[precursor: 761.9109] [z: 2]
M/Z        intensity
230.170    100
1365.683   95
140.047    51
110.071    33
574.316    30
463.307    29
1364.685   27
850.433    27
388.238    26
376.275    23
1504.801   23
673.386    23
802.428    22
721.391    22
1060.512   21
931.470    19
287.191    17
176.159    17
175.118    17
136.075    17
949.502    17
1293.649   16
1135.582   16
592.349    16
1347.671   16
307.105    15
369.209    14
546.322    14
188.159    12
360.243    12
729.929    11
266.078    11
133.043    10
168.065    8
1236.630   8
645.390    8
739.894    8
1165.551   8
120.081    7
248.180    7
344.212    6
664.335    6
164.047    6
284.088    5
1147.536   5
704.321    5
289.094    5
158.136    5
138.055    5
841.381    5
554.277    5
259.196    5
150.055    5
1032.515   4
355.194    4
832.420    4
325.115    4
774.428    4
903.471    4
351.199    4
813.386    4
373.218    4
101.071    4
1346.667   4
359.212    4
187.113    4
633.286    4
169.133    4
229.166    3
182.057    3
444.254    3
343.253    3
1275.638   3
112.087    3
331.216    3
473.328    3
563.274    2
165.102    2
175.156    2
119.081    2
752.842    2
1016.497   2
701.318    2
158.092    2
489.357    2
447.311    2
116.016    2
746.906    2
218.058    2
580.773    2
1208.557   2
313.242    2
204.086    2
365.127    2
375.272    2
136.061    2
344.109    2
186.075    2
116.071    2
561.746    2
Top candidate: [TMT6plex]-GTWVEEESK[TMT6plex]
Match confidence: very strong, 99%
Modified residues: a TMT 6/10/11-plex tag on the N-terminus and a TMT 6/10/11-plex tag on K9
Chemical formula: C62[13C]8H109N13[15N]2O22
Calculated mass: 1521.8081 Da
Bonds covered: 8 of 8
Protein: tRNA (uracil(54)-C(5))-methyltransferase (NEMVEDRAFT_v1g199029, A7RLV9)
Location: 317-325
Precursor neutral mass: 1521.807 Da
Peak annotations: 376.28 [y1], 463.31 [y2], 592.35 [y3], 721.39 [y4], 850.43 [y5], 949.50 [y6], 1135.58 [y7], 1236.63 [y8], 287.19 [b1], 388.24 [b2], 574.32 [b3], 673.39 [b4], 802.43 [b5], 931.47 [b6], 1060.51 [b7], 1147.54 [b8], 832.42 [y5-H2O], 259.20 [a1], 360.24 [a2], 546.32 [a3], 645.39 [a4], 774.43 [a5], 903.47 [a6], 1032.52 [a7], 230.17 [whole tag]

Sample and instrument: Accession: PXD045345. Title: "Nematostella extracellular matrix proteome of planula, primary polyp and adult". The sample is from Nematostella vectensis. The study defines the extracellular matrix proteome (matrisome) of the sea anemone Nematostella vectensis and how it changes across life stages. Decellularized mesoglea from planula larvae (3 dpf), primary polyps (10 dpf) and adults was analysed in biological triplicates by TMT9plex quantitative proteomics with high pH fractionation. Experimental condition: material: decellularized mesoglea (extracellular matrix). Proteolytic enzyme: trypsin. Spectrometer: Q Exactive.